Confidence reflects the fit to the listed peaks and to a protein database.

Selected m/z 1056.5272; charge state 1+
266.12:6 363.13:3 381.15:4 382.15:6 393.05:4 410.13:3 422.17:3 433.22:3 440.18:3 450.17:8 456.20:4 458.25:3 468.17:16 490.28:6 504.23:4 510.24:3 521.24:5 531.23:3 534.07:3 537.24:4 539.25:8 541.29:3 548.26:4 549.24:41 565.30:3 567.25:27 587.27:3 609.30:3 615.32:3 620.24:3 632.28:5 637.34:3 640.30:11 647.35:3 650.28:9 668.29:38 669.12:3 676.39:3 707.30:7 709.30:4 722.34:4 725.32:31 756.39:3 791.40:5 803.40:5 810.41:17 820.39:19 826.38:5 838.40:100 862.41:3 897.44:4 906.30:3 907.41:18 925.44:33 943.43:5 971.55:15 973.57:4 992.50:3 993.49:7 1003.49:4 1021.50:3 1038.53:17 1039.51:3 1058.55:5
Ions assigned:
m/z 266.12: b3
m/z 381.15: b4
m/z 440.18: a5
m/z 450.17: b5-H2O
m/z 468.17: b5
m/z 490.28: y5
m/z 539.25: a6
m/z 549.24: b6-H2O
m/z 567.25: b6
m/z 640.30: a7
m/z 650.28: b7-H2O
m/z 668.29: b7
m/z 676.39: y7
m/z 707.30: b8-H2O
m/z 725.32: b8
m/z 791.40: y8
m/z 810.41: a9
m/z 820.39: b9-H2O
m/z 838.40: b9
m/z 862.41: y9
m/z 897.44: a10
m/z 907.41: b10-H2O
m/z 925.44: b10
m/z 1038.53: p-H2O
m/z 1039.51: p-NH3
Ranked matches: {"GHADSVTGLSL": "99%"}
Mods: none
Theoretical neutral mass: 1055.5247 Da
Share of listed intensity explained: 74%
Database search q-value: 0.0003
Protein match: U5 small nuclear ribonucleoprotein 40 kDa protein (SNRNP40, Q96DI7)
Organism: Homo sapiens

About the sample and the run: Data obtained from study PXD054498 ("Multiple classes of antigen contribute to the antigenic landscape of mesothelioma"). This sample is of Homo sapiens origin. Recorded for this sample: material: pleural effusion cells; clinical group: epithelioid malignant pleural mesothelioma; extract: HLA class I peptides (W6/32 immunoprecipitation). The peptides were analyzed without enzymatic digestion. Acquisition was done on Bruker Daltonics timsTOF series.